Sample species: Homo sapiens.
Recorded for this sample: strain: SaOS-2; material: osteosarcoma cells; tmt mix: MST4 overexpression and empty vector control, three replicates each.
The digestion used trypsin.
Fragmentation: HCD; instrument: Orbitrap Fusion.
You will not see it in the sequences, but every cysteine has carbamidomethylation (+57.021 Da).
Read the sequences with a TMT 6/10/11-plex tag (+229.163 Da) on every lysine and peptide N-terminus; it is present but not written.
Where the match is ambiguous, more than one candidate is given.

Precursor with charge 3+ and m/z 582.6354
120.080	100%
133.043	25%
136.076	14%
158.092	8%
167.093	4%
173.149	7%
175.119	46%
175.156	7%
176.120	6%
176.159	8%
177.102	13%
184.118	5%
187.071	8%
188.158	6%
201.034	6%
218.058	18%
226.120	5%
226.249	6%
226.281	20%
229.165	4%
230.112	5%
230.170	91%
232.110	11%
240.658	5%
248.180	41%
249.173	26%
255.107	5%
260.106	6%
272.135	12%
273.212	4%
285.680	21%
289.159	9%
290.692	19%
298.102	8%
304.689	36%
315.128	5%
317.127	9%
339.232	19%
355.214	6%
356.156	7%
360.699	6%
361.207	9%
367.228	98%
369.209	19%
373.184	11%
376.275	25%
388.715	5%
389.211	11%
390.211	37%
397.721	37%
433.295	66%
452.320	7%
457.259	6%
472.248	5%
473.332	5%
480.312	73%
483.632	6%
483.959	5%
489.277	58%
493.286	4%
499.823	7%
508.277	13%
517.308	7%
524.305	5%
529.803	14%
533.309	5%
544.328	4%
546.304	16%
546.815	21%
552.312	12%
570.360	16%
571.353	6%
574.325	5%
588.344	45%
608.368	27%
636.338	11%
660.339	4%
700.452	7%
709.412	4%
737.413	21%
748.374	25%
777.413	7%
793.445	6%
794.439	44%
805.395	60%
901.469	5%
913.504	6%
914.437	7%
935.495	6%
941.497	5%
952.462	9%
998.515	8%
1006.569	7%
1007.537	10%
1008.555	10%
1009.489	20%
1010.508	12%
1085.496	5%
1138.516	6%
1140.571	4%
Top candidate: HLQEGFGCVVTNR
Conf.: 0.99
Molecular formula: C72[13C]4H121N22[15N]O22S; Theoretical neutral mass: 1744.8882 Da; Protein: SERPINE1 mRNA-binding protein 1 (SERBP1, Q8NC51); Protein's organism: Homo sapiens; Precursor neutral mass: 1744.884 Da; Specificity: one end was not made by the enzyme
Identified fragments: 120.080 [immonium F]; 133.043 [immonium C(cam)]; 158.092 [y1-NH3]; 175.119 [y1]; 176.120 [y1 13C]; 184.118 [b1(2+)]; 187.071 [internal EG]; 218.058 [internal GC]; 230.170 [cleaved tag]; 232.110 [internal CV-CO]; 240.658 [b2(2+)]; 260.106 [internal CV]; 272.135 [y2-NH3]; 289.159 [y2]; 304.689 [b3(2+)]; 315.128 [internal QEG]; 317.127 [internal GCV]; 339.232 [a1]; 360.699 [b4-NH3(2+)]; 367.228 [b1]; 369.209 [b4(2+)]; 373.184 [y3-NH3]; 388.715 [b5-H2O(2+)]; 389.211 [b5-NH3(2+)]; 390.211 [y3]; 397.721 [b5(2+)]; 452.320 [a2]; 472.248 [y4-NH3]; 480.312 [b2]; 489.277 [y4]; 588.344 [y5]; 608.368 [b3]; 709.412 [a4]; 737.413 [b4]; 748.374 [y6]; 777.413 [b5-NH3]; 794.439 [b5]; 805.395 [y7]; 913.504 [a6]; 941.497 [b6]; 952.462 [y8]; 998.515 [b7]; 1009.489 [y9]; 1138.516 [y10]